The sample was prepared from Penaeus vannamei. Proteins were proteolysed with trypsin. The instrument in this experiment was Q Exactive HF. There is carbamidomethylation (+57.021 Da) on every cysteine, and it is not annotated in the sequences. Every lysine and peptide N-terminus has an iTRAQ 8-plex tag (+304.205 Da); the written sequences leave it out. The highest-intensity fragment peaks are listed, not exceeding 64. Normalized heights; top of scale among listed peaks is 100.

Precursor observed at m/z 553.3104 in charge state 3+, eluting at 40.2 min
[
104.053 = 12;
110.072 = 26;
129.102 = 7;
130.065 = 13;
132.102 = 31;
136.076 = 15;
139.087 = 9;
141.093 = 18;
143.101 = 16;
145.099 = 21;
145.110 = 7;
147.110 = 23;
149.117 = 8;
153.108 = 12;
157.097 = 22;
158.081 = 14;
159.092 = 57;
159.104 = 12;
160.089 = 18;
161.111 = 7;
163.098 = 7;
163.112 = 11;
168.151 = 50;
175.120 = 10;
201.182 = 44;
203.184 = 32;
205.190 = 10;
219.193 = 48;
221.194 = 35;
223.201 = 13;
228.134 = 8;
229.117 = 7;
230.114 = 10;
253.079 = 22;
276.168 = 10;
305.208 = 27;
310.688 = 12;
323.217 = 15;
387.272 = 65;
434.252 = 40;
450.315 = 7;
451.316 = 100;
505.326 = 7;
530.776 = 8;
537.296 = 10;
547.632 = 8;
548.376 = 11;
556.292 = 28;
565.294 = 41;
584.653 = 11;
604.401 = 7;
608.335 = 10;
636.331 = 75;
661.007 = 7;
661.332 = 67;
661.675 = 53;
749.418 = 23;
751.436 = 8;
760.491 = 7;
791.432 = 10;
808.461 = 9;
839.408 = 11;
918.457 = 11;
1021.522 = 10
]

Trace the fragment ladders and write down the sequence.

The precursor, m/z 553.3104 with charge state 3+, has neutral mass 1656.909 Da.

y ladder, starting at 19.018 for water plus a proton, read from the C-terminus:
y1 451.316: +432.298 = K(+304.21)
y3 751.436: +300.120 = a gap that may be H + Y, or N + W (this step gives no order)
y4 808.461: +57.025 = G
Final y -> MH+: 849.46 = an open gap

The b-ion series, read from the N-terminus, with a start of 1.007 (one proton):
b1 434.252: +433.245 = E with the terminal +304.21
b2 565.294: +131.042 = M
b3 636.331: +71.037 = A
b4 749.418: +113.087 = L/I
b? 1021.522: +272.104 = an open gap
Remaining mass between the last b ion and MH+ - H2O: 618.38 = a gap that may be K(+304.21) + W (this step gives no order)

Between the cleavages of b 749.418 and y 808.461, by the precursor mass: 101.04 = T
Between the cleavages of b 1021.522 and y 751.436, by the precursor mass: 114.03 = N
Between the cleavages of b 1021.522 and y 451.316, by the precursor mass: 186.09 = W

It matches EMALTGNWK, which is 1656.912 Da by calculation. Caveat: nothing in these steps tells L from I.

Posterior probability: 0.99
Peaks accounted for: 104.053 imm(M) | 159.092 imm(W) | 305.208 whole tag | 310.688 y2-NH3(2+) | 434.252 b1 | 451.316 y1 | 537.296 a2 | 547.632 parent-NH3(3+) | 565.294 b2 | 608.335 a3 | 636.331 b3 | 749.418 b4 | 751.436 y3 | 791.432 y4-NH3 | 808.461 y4 | 1021.522 b7